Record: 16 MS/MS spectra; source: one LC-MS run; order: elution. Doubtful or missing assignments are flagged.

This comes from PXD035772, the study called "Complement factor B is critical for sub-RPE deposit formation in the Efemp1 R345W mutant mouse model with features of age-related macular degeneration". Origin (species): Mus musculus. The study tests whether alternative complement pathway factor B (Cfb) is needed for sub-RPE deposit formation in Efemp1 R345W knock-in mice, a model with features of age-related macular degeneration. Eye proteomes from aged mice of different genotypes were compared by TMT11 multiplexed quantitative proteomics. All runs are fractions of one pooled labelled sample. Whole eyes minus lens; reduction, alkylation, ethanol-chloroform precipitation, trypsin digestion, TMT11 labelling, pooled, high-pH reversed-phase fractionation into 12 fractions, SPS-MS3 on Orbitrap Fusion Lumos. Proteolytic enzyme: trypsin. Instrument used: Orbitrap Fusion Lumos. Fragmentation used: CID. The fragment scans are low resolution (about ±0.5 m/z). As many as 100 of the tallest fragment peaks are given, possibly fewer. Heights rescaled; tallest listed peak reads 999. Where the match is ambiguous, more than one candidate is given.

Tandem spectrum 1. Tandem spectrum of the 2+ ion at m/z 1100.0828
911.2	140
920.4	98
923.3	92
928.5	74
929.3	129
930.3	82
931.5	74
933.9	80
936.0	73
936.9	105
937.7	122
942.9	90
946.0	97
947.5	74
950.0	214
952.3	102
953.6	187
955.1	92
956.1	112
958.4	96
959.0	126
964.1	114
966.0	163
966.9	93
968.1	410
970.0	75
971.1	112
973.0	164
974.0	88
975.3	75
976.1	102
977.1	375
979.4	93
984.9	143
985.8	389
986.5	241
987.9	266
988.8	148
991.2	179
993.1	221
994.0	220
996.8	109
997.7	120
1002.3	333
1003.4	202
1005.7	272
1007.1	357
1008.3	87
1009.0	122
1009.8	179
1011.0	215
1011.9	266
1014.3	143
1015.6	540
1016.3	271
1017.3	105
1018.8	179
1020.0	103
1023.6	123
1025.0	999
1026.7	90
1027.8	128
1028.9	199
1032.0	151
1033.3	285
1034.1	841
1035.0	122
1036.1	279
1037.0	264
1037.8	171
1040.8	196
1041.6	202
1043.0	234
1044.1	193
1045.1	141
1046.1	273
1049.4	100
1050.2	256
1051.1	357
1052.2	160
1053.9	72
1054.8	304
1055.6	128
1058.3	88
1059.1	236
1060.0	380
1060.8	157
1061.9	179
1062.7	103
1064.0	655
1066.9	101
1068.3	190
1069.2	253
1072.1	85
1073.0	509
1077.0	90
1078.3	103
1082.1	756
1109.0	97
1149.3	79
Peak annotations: none made
Leading candidate: unidentified

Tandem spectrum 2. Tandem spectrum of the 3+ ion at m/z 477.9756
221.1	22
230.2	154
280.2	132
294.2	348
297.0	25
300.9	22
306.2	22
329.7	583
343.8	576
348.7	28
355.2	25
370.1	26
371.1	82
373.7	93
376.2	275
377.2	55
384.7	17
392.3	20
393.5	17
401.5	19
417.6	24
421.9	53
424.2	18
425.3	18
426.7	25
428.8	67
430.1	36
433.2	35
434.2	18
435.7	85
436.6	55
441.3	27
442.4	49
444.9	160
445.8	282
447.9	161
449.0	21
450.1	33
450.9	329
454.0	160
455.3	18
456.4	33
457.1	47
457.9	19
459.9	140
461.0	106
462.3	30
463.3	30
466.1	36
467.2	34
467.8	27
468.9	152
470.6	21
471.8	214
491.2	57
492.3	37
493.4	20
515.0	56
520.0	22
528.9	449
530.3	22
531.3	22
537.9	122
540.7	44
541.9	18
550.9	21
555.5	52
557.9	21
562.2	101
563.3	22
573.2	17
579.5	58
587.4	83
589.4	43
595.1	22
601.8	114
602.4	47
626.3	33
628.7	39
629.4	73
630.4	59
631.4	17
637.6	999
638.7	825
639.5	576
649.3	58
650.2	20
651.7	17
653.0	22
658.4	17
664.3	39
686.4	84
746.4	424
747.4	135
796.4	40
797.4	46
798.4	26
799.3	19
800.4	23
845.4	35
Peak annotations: 376.2 -> y1 +K[TMT6plex]; 491.2 -> y2 +D; 562.2 -> y3 +A; 649.3 -> y4 +S; 746.4 -> y5 +P; 373.7 -> y5^2; 845.4 -> y6 +V; 587.4 -> b1 +[TMT6plex]-K[TMT6plex]; 294.2 -> b1^2; 686.4 -> b2 +V; 343.8 -> b2^2; 435.7 -> b4^2 +PS; 528.9 -> b6^2 +AD; 377.2 -> y1+i; 563.3 -> y3+i; 650.2 -> y4+i; 747.4 -> y5+i
Leading candidate: [TMT6plex]-K[TMT6plex]VPSADK[TMT6plex] [good]
PTMs: a TMT 6/10/11-plex tag on the N-terminus, a TMT 6/10/11-plex tag on K1 and a TMT 6/10/11-plex tag on K7
Elemental formula: C56[13C]12H117N12[15N]3O17
Monoisotopic mass: 1430.9065 Da
Precursor mass error: -1.1 ppm
Intensity explained: 28%

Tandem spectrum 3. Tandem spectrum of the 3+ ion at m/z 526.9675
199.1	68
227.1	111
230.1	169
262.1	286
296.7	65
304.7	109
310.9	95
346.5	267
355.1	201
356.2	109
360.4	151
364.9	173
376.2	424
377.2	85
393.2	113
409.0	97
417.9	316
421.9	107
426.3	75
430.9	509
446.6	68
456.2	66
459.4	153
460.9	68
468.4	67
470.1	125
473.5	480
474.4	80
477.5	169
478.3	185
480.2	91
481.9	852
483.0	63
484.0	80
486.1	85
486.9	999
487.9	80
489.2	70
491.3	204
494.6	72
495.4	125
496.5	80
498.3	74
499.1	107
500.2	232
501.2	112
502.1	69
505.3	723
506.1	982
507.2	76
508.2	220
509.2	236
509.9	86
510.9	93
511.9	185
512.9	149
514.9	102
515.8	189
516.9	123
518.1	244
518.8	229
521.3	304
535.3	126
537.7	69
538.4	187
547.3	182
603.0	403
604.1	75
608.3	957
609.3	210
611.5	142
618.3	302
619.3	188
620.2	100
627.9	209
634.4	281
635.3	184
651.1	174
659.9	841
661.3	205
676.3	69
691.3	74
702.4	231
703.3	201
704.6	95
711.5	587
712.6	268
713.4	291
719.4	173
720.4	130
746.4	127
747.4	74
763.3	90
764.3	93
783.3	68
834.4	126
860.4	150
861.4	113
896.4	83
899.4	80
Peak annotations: 376.2 -> y1 +K[TMT6plex]; 505.3 -> y2 +E; 634.4 -> y3 +E; 763.3 -> y4 +E; 860.4 -> y5 +P; 430.9 -> y5^2; 480.2 -> y6^2 +V; 310.9 -> b3^2 +[TMT6plex]-RSF; 719.4 -> b4 +V; 360.4 -> b4^2; 409.0 -> b5^2 +P; 537.7 -> b7^2 +EE; 456.2 -> b2-NH3; 473.5 -> b6^2 or b2; 521.3 -> precursor-H2O^3; 377.2 -> y1+i
Leading candidate: [TMT6plex]-RSFVPEEEK[TMT6plex] [good]
PTMs: a TMT 6/10/11-plex tag on the N-terminus and a TMT 6/10/11-plex tag on K9
Elemental formula: C65[13C]8H117N15[15N]2O21
Monoisotopic mass: 1577.8819 Da
Precursor mass error: -0.8 ppm
Intensity explained: 19%

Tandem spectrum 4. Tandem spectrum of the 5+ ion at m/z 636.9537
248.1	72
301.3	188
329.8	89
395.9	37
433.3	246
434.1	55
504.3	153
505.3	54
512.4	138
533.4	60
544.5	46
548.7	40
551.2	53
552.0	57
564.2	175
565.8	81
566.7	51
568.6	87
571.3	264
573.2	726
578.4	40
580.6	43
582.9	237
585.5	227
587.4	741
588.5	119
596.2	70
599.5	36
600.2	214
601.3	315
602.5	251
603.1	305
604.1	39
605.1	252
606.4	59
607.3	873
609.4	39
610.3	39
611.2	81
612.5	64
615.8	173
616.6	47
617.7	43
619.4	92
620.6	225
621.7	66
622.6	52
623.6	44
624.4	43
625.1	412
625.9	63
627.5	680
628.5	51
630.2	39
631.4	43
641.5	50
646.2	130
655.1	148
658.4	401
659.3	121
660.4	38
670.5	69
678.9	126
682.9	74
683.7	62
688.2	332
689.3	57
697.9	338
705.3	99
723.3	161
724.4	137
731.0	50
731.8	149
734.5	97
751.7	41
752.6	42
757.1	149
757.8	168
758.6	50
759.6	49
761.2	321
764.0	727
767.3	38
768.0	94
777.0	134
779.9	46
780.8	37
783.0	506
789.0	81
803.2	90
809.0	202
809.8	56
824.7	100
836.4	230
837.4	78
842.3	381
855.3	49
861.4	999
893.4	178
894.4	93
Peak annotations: none made
Leading candidate: unknown

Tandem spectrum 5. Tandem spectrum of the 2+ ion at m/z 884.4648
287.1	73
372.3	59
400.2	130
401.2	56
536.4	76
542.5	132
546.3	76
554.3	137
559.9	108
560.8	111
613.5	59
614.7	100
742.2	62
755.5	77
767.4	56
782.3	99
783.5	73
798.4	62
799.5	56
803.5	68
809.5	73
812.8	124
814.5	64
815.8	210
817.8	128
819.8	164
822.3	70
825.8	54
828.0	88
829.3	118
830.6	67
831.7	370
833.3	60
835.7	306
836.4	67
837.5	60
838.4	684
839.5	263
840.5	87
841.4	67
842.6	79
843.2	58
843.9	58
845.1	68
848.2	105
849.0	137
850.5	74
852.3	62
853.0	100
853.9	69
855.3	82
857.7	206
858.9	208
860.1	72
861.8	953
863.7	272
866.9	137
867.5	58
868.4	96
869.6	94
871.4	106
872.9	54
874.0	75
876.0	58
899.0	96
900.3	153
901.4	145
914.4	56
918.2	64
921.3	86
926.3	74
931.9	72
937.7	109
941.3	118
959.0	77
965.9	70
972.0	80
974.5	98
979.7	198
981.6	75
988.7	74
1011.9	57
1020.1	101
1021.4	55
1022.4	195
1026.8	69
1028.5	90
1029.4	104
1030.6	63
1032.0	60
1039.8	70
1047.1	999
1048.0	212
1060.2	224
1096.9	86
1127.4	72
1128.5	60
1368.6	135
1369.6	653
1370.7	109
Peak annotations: none made
Leading candidate: no peptide assigned

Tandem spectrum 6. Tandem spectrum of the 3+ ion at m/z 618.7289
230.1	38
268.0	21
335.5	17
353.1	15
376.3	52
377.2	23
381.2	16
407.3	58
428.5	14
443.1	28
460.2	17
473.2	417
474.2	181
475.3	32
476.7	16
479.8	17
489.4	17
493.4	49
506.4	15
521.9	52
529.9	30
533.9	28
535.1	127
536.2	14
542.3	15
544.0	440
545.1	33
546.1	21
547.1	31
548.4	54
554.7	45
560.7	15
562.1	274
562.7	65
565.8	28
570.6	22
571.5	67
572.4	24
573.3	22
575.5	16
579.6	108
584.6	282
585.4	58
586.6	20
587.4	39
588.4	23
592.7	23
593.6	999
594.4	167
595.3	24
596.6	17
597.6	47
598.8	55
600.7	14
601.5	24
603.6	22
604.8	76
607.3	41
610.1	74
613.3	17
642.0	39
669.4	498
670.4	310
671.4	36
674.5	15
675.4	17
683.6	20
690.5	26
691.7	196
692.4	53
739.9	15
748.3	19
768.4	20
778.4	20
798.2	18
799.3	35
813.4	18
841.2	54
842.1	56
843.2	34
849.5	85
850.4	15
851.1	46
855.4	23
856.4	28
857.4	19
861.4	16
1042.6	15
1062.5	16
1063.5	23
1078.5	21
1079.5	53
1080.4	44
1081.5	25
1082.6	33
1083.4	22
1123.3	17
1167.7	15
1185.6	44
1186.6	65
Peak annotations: 376.3 -> y1 +K[TMT6plex]; 473.2 -> y2 +P; 669.4 -> y4 +PV; 768.4 -> y5 +V; 587.4 -> b1 +[TMT6plex]-K[TMT6plex]; 493.4 -> b5^2; 544.0 -> b6^2 +T; 1185.6 -> b7 +V; 593.6 -> b7^2; 642.0 -> b8^2 +P; 691.7 -> b9^2 +V; 535.1 -> b6-H2O^2; 584.6 -> b7-H2O^2; 474.2 -> y2+i
Leading candidate: [TMT6plex]-K[TMT6plex]PEATTVPVPK[TMT6plex] [good]
PTMs: a TMT 6/10/11-plex tag on the N-terminus, a TMT 6/10/11-plex tag on K1 and a TMT 6/10/11-plex tag on K11
Elemental formula: C77[13C]12H151N16[15N]3O22
Monoisotopic mass: 1853.1595 Da
Precursor mass error: +2.9 ppm
Intensity explained: 50%

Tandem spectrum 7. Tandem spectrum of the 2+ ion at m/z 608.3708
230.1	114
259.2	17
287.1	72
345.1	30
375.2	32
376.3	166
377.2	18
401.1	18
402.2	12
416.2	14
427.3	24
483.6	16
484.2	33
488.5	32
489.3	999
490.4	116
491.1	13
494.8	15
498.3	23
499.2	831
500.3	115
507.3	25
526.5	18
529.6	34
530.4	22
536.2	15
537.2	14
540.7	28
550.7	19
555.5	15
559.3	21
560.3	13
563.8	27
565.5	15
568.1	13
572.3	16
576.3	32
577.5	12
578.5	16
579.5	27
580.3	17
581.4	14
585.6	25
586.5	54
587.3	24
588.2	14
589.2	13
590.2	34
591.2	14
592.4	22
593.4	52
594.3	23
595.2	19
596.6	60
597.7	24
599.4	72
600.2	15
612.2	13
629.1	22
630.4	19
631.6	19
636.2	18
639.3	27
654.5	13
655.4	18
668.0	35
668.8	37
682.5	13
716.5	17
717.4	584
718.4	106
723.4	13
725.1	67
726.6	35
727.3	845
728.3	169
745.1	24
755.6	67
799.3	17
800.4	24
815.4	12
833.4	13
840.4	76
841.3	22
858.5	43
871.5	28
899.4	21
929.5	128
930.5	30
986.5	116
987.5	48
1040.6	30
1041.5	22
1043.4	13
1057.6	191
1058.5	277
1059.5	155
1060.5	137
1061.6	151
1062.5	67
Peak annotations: 376.3 -> y1 +K[TMT6plex]; 489.3 -> y2 +I; 717.4 -> y4 +ID; 929.5 -> y6 +PD; 287.1 -> b1 +[TMT6plex]-G; 499.2 -> b3 +PD; 727.3 -> b5 +ID; 840.4 -> b6 +I; 599.4 -> precursor-H2O^2; 377.2 -> y1+i; 490.4 -> y2+i; 500.3 -> b3+i; 718.4 -> y4+i; 728.3 -> b5+i; 841.3 -> b6+i; 930.5 -> y6+i
Leading candidate: [TMT6plex]-GPDIDIK[TMT6plex] [tentative]

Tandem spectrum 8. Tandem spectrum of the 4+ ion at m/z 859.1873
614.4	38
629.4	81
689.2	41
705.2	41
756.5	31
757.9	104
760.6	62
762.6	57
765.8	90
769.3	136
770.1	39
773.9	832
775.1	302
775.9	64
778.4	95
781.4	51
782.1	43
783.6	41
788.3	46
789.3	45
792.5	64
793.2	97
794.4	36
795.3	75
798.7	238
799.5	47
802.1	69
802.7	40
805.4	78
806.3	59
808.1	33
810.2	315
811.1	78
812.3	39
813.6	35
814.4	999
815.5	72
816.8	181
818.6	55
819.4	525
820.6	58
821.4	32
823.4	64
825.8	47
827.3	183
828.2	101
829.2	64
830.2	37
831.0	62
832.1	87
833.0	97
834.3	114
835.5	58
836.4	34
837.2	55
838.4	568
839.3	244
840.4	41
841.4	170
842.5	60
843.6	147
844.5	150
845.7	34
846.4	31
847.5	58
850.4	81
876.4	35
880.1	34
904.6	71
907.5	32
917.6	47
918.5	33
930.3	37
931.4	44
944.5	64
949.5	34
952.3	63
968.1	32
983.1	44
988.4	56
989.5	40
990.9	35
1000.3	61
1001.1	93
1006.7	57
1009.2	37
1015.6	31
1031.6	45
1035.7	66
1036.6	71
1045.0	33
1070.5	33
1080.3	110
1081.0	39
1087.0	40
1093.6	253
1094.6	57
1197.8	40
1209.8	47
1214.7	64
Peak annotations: none made
Leading candidate: no peptide assigned

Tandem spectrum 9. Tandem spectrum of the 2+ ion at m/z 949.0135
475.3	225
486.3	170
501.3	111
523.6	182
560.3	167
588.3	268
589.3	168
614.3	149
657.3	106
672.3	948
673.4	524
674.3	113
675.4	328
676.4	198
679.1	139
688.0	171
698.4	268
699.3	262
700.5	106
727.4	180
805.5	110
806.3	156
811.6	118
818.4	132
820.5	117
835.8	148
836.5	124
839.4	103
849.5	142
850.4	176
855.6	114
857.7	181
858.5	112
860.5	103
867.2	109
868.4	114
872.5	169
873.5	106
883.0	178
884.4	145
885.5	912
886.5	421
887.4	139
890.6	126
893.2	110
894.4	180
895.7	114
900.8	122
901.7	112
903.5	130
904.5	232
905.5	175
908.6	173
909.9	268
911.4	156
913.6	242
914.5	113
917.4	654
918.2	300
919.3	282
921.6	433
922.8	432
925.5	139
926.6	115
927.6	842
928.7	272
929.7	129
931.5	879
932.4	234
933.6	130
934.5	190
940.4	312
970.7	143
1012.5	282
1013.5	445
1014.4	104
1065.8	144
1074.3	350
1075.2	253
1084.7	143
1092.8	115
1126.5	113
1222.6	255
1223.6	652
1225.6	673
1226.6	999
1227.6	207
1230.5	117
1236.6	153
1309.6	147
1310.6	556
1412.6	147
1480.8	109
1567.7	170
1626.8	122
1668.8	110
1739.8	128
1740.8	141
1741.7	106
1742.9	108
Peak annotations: 486.3 -> y4; 672.3 -> y6 +GE; 1012.5 -> y9 +PQD; 1222.6 -> y11 +PL; 1309.6 -> y12 +S; 475.3 -> b3 +[TMT6plex]-TSG; 588.3 -> b4 +I; 675.4 -> b5 +S; 885.5 -> b7 +PL; 1225.6 -> b10 +PQD; 657.3 -> b5-H2O; 560.3 -> a4; 940.4 -> precursor-H2O^2; 673.4 -> y6+i; 886.5 -> b7+i
Leading candidate: [TMT6plex]-TSGISPLPQDGELTPR [tentative]

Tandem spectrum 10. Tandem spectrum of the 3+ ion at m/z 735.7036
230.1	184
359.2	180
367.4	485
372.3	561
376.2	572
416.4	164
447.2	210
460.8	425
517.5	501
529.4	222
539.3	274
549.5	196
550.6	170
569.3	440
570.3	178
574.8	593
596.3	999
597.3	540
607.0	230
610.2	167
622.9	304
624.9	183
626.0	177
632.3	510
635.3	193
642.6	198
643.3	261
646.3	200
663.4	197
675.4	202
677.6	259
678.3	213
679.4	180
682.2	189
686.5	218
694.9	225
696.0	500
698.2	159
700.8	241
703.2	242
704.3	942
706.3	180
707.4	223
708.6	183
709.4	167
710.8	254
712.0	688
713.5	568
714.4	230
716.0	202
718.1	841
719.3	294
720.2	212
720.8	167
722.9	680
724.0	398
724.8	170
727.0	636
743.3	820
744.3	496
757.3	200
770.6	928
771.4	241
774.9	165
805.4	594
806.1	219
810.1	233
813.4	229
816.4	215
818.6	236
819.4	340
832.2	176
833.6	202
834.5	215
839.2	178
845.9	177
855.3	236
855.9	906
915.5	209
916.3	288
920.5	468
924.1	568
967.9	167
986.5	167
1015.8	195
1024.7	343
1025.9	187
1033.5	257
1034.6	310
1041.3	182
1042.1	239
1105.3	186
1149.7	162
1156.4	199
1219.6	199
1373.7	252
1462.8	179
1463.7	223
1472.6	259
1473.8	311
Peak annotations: 646.3 -> y6; 743.3 -> y7 +P; 372.3 -> y7^2; 986.5 -> y9 +NE; 839.2 -> y15^2; 416.4 -> b2 +[TMT6plex]-SV; 757.3 -> b5 +INN; 920.5 -> b6 +Y; 1033.5 -> b7 +L; 1219.6 -> b9 +DA; 1462.8 -> b11 +NE; 916.3 -> b15^2; 722.9 -> b11-H2O^2; 529.4 -> b3 or y10^2; 643.3 -> b4 or y12^2; 744.3 -> y7+i
Leading candidate: [TMT6plex]-SVINNYLDANEPPSSEAR [good]
PTMs: a TMT 6/10/11-plex tag on the N-terminus
Elemental formula: C91[13C]4H150N25[15N]O34
Monoisotopic mass: 2204.0912 Da
Precursor mass error: -1.0 ppm
Intensity explained: 17%

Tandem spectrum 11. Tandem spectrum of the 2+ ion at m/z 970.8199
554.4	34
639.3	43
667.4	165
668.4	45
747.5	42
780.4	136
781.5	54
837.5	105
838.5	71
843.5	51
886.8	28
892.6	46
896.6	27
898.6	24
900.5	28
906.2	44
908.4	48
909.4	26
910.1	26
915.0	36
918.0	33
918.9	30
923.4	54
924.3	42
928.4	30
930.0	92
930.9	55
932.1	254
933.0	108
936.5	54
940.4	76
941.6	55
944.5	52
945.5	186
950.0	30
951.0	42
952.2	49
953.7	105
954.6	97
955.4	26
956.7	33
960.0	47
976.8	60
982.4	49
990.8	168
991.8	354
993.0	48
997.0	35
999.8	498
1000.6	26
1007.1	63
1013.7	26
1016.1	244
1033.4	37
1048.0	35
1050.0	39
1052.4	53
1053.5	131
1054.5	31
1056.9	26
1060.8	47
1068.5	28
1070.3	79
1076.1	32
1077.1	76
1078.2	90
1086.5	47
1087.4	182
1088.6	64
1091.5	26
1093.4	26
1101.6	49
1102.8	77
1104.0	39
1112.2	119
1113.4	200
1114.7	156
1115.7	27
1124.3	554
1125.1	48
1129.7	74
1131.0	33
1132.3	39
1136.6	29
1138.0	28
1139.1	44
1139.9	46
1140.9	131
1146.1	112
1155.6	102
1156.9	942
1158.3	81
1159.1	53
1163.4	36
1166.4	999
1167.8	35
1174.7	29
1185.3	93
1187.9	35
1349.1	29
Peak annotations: none made
Leading candidate: no confident match

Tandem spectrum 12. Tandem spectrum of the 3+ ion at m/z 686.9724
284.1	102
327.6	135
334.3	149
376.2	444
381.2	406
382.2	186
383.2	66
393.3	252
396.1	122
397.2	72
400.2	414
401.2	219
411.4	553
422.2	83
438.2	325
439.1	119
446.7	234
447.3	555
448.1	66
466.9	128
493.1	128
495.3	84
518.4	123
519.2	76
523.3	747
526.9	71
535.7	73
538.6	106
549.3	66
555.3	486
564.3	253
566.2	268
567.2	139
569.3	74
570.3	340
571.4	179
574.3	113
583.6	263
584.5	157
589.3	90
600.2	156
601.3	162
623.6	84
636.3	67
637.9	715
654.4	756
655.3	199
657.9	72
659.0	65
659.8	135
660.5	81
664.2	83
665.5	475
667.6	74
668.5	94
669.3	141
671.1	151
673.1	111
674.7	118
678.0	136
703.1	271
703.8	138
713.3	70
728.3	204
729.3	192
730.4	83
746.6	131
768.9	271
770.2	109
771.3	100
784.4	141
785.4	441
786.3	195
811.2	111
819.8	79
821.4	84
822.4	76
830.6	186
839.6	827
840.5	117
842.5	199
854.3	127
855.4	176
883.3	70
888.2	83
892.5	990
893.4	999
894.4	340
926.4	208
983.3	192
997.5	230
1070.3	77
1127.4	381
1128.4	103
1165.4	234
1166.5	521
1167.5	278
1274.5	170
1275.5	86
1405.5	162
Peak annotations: 376.2 -> y1 +K[TMT6plex]; 523.3 -> y2 +M[Oxidation]; 654.4 -> y3 +M; 785.4 -> y4 +M; 393.3 -> y4^2; 466.9 -> y5^2 +F; 495.3 -> y6^2 +G; 713.3 -> y10^2; 854.3 -> b5; 983.3 -> b6 +E; 1070.3 -> b7 +S; 535.7 -> b7^2; 1127.4 -> b8 +G; 564.3 -> b8^2; 1274.5 -> b9 +F; 637.9 -> b9^2; 1405.5 -> b10 +M; 703.8 -> b10^2; 842.5 -> b12^2 +MM[Oxidation]; 636.3 -> y3-H2O; 526.9 -> b7-H2O^2; 555.3 -> b8-H2O^2; 768.9 -> b11^2 or y11-H2O^2; 655.3 -> y3+i; 786.3 -> y4+i; 1128.4 -> b8+i; 1275.5 -> b9+i
Leading candidate: [TMT6plex]-C[Carbamidomethyl]DEGYESGFMMM[Oxidation]K[TMT6plex] [firm]
PTMs: a TMT 6/10/11-plex tag on the N-terminus, carbamidomethylation on C1, oxidation on M12 and a TMT 6/10/11-plex tag on K13
Elemental formula: C81[13C]8H137N17[15N]2O28S4
Monoisotopic mass: 2057.8972 Da
Precursor mass error: -0.9 ppm
Intensity explained: 32%

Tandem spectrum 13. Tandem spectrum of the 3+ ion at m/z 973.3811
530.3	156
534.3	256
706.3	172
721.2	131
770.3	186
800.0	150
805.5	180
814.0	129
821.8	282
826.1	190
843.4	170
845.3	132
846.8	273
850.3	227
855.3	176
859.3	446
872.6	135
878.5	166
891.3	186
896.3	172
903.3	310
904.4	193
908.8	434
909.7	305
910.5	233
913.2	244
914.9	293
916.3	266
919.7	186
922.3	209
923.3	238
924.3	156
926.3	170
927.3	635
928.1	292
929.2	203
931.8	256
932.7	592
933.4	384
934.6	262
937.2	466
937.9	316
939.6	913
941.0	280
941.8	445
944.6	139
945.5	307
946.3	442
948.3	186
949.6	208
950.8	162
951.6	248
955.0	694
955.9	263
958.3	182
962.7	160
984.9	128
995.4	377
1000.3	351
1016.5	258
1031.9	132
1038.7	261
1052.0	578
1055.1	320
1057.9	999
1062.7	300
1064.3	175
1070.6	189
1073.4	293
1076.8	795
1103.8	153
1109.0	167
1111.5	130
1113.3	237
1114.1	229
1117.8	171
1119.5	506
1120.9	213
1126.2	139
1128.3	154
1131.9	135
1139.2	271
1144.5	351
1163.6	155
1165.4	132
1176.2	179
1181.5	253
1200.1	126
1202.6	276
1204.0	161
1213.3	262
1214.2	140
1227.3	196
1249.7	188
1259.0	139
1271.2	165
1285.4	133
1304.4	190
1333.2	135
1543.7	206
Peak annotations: none made
Leading candidate: unidentified

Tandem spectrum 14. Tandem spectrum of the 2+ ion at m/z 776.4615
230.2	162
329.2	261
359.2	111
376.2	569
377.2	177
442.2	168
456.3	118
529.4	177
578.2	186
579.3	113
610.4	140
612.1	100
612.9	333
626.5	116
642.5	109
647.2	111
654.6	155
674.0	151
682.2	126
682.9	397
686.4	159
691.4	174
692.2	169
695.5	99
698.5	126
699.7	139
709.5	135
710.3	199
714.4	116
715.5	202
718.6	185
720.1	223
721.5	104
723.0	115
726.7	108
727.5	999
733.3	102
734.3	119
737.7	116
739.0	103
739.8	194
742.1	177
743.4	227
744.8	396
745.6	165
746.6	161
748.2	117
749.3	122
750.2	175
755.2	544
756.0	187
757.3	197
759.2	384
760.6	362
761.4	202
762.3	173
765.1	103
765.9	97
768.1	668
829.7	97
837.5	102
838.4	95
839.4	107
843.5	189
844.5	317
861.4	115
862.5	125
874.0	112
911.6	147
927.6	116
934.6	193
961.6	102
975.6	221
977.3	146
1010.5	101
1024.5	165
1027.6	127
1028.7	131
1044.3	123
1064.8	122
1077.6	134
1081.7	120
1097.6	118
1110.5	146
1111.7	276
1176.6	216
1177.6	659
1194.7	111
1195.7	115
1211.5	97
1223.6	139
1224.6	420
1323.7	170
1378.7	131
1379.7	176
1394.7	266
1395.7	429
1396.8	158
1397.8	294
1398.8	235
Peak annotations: 376.2 -> y1 +K[TMT6plex]; 578.2 -> y3 +SD; 691.4 -> y4 +L; 1110.5 -> y8; 1223.6 -> y9 +I; 329.2 -> b1 +[TMT6plex]-V; 442.2 -> b2 +I; 529.4 -> b3 +S; 714.4 -> b5 +GQ; 861.4 -> b6 +F; 1176.6 -> b9 +LSD; 359.2 -> y1-NH3; 843.5 -> b6-H2O; 844.5 -> b6-NH3; 377.2 -> y1+i
Leading candidate: [TMT6plex]-VISGQFLSDK[TMT6plex] [fair]

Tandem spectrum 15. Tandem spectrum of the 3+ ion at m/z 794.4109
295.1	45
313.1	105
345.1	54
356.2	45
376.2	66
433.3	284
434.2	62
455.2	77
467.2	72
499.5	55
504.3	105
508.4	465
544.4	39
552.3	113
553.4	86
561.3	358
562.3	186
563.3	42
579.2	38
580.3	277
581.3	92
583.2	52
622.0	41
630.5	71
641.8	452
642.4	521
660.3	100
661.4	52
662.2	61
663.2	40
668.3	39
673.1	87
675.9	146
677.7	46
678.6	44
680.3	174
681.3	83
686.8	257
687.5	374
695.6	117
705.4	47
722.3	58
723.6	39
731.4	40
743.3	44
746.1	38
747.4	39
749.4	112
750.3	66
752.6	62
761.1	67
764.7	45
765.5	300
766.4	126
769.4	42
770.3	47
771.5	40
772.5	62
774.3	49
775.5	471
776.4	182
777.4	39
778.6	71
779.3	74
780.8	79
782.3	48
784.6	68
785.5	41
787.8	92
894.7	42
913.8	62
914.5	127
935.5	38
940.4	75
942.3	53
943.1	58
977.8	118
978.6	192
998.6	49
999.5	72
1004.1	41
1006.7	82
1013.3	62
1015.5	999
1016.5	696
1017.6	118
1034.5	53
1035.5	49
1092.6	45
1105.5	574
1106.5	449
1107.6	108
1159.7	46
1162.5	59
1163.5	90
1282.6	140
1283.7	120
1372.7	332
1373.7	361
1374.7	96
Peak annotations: none made
Leading candidate: none found

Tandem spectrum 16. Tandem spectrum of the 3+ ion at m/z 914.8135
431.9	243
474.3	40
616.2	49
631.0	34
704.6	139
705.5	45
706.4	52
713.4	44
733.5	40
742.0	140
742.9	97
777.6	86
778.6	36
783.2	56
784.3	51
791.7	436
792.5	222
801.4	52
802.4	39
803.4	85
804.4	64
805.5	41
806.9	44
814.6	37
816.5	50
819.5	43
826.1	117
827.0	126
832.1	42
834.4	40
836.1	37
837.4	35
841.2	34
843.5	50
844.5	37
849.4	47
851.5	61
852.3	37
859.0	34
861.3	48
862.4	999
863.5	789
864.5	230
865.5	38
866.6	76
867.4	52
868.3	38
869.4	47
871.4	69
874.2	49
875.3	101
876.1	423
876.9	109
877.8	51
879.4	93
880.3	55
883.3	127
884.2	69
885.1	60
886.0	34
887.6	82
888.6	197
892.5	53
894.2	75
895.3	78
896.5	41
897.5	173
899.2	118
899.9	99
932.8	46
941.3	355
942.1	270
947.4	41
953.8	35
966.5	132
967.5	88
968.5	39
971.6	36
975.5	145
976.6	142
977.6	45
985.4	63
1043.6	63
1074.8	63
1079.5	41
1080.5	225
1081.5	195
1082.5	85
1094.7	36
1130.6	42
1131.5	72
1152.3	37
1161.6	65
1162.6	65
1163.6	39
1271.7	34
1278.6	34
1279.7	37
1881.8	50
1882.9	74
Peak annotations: 862.4 -> y5; 431.9 -> y5^2; 975.5 -> y6 +L; 1074.8 -> y7 +V; 1161.6 -> y8 +S; 832.1 -> y13^2; 803.4 -> b5; 966.5 -> b6 +Y; 1080.5 -> b7 +N; 1278.6 -> b9 +PT; 713.4 -> b10^2 +M[Oxidation]; 742.0 -> b11^2 +G; 791.7 -> b12^2 +V; 941.3 -> b15^2 +SVL; 704.6 -> b10-H2O^2; 826.1 -> b13-H2O^2; 875.3 -> b14-H2O^2; 967.5 -> b6+i; 1081.5 -> b7+i
Leading candidate: [TMT6plex]-QNM[Oxidation]AIYNPTM[Oxidation]GVSVLPPYEK[TMT6plex] [good]
PTMs: a TMT 6/10/11-plex tag on the N-terminus, oxidation on M3, oxidation on M10 and a TMT 6/10/11-plex tag on K20
Elemental formula: C117[13C]8H198N26[15N]2O36S2
Monoisotopic mass: 2741.4174 Da
Precursor mass error: +0.5 ppm
Intensity explained: 36%